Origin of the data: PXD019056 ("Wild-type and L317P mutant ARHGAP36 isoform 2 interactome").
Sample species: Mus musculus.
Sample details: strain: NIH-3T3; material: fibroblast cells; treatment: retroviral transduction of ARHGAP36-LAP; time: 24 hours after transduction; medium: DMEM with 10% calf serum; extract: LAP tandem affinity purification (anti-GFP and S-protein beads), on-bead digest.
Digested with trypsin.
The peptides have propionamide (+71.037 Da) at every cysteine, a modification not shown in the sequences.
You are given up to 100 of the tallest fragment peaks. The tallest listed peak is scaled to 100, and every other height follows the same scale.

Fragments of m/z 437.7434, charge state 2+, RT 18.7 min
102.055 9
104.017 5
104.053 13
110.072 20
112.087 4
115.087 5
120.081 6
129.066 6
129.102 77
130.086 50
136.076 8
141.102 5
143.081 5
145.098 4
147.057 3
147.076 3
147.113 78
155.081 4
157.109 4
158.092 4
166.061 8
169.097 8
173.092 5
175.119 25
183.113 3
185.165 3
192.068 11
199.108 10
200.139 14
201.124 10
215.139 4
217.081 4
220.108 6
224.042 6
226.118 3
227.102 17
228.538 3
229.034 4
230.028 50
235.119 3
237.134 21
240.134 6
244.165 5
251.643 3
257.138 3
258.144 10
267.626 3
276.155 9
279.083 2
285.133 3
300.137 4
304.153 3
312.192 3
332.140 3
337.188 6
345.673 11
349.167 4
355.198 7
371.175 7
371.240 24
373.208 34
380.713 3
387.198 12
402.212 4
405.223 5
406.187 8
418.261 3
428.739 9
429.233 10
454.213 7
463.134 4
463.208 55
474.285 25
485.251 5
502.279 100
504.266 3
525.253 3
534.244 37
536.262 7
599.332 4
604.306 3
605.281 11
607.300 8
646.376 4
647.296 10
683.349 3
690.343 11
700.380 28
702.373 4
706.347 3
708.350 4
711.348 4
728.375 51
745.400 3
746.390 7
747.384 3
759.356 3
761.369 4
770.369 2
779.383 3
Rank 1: RTLMPEK (prob. 0.70) / another sequence or form (prob. 0.30)
Precursor neutral mass: 873.472 Da
Identified fragments: 147.113 -> y1 +K, 276.155 -> y2 +E, 373.208 -> y3 +P, 371.240 -> b3 +RTL, 502.279 -> b4 +M, 251.643 -> b4 2+, 599.332 -> b5 +P, 728.375 -> b6 +E, 129.102 -> y1-H2O, 130.086 -> y1-NH3, 258.144 -> y2-H2O, 355.198 -> y3-H2O, 485.251 -> b4-NH3, 711.348 -> b6-NH3, 474.285 -> a4, 700.380 -> a6, 428.739 -> p-H2O 2+, 429.233 -> p-NH3 2+, 102.055 -> imm E, 104.053 -> imm M, 112.087 -> imm R-NH3
Probably mixed in: VHPAMATAAGGCR (3+, m/z 438.21): 175.119 -> y1, 237.134 -> b2, 349.167 -> y2, 405.223 -> b4, 406.187 -> y3, 463.208 -> y4, 534.244 -> y5, 536.262 -> b5, 605.281 -> y6, 607.300 -> b6, 708.350 -> b7, 779.383 -> b8